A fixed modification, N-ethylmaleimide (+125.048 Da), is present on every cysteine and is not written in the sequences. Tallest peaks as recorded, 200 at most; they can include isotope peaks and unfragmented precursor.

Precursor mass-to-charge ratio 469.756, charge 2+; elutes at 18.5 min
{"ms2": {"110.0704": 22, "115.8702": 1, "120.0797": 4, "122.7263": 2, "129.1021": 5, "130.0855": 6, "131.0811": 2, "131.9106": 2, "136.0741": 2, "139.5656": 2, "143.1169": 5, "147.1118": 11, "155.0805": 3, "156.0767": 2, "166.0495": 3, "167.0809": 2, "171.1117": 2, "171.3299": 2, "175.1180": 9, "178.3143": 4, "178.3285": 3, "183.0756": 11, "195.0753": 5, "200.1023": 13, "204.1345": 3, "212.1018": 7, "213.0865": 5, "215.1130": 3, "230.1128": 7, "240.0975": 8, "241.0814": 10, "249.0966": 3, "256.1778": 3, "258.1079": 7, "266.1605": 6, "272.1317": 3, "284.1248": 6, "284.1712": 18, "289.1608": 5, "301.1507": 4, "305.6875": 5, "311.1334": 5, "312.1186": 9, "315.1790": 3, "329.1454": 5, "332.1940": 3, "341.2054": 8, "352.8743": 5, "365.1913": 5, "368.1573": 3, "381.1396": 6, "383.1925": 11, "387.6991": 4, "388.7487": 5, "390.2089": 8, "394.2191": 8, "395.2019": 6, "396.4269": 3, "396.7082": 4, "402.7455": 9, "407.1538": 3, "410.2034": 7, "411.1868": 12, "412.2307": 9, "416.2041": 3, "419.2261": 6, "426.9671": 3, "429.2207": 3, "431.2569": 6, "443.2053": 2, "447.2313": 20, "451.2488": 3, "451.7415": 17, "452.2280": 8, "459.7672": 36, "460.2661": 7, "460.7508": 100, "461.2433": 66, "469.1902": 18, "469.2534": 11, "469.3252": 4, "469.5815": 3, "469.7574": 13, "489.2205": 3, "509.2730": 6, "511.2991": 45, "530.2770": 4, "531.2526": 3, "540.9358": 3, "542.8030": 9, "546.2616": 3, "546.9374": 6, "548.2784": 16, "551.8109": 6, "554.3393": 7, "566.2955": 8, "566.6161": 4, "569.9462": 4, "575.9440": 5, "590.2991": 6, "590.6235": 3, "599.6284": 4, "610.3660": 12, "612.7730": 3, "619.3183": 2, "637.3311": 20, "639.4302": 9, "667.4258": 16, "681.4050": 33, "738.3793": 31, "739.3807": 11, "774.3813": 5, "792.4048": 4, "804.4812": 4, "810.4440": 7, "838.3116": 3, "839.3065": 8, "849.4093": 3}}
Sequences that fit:
  QEAVVQHK (0.99)
Modifications: none
Formula: C40H67N13O13
Explained intensity: 50%
Peptide ends: one end was not made by the enzyme
Fragment assignments:
147.11,y1
284.17,y2
412.23,y3
511.30,y4
610.37,y5
305.69,y5^2+
681.41,y6
341.21,y6^2+
810.44,y7
258.11,b2
329.15,b3
792.40,b7
396.71,b7^2+
129.10,y1-18
130.09,y1-17
266.16,y2-18
394.22,y3-18
395.20,y3-17
240.10,b2-18
241.08,b2-17
311.13,b3-18
312.12,b3-17
410.20,b4-18
411.19,b4-17
509.27,b5-18
637.33,b6-18
774.38,b7-18
387.70,b7-18^2+
230.11,a2
301.15,a3
460.75,prec-18^2+
461.24,prec-17^2+
469.76,prec^2+
143.12,int. AV-28
171.11,int. AV
365.19,int. VQH
110.07,immonium H

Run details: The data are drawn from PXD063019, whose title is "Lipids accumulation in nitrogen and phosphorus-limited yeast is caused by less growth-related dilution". Species listed for the study: Yarrowia lipolytica and Rhodotorula toruloides. The enzyme used for digestion was trypsin. How were the ions fragmented? By HCD.